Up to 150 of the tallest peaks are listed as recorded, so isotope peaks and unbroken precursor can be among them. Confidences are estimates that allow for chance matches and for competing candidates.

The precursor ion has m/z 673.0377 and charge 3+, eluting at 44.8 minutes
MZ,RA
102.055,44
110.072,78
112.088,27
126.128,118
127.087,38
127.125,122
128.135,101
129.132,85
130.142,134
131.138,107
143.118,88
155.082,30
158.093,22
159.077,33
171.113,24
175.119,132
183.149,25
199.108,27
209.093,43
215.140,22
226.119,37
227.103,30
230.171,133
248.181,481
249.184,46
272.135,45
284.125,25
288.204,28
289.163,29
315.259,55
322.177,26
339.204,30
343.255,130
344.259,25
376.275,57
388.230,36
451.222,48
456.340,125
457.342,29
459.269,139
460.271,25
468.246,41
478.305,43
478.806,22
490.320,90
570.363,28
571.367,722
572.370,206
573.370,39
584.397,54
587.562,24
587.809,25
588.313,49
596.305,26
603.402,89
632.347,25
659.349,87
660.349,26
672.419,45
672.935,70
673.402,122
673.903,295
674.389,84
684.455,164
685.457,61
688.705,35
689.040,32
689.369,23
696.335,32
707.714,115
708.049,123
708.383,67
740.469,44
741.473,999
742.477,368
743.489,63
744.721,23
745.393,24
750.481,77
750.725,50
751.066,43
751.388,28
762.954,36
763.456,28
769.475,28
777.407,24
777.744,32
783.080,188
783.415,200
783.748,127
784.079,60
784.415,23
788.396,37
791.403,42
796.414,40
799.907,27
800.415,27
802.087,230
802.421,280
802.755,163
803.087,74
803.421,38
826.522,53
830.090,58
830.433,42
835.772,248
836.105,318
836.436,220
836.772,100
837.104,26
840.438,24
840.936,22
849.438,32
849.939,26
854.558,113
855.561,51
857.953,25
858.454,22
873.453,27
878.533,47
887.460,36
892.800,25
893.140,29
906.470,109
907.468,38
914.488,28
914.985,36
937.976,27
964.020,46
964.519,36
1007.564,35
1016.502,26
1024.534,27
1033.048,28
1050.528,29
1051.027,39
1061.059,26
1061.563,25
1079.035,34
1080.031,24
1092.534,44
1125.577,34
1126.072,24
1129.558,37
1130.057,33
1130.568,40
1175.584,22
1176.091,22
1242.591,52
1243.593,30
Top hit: [TMT6plex]-IIQGQGVDAPLSETGFR [90%]
Modifications: a TMT 6/10/11-plex tag on the N-terminus | Elemental formula: C86[13C]4H146N23[15N]O28 | Calculated mass: 2016.0843 Da | Backbone bonds with an ion: 9 of 16 | Source protein: Fructose-2,6-bisphosphatase TIGAR (Tigar, A0A0G2K8S8) | Residues: 21-37 | Neutral mass: 2016.091 Da
Ions assigned:
175.12	y1 +R
696.34	y6
906.47	y8 +PL
1092.53	y10 +DA
596.31	y11++ +V
343.26	b1 +[TMT6plex]-I
456.34	b2 +I
584.40	b3 +Q
769.48	b5 +GQ
158.09	y1-NH3
791.40	y7-H2O
315.26	a1
102.06	E immonium
112.09	R-NH3 immonium
230.17	whole tag
126.13	tag reporter
127.13	tag reporter
128.14	tag reporter
129.13	tag reporter
130.14	tag reporter
131.14	tag reporter
344.26	b1 iso1
457.34	b2 iso1
907.47	y8 iso1

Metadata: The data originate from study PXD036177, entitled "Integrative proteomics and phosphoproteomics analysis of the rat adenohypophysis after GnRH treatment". Species of origin: Rattus norvegicus. Recorded for this sample: material: adenohypophysis; multiplexed conditions: negative control and GnRH (gonadorelin) treated. The protein sample was treated with trypsin for digestion. Acquisition details: instrument Q Exactive HF, fragmentation HCD.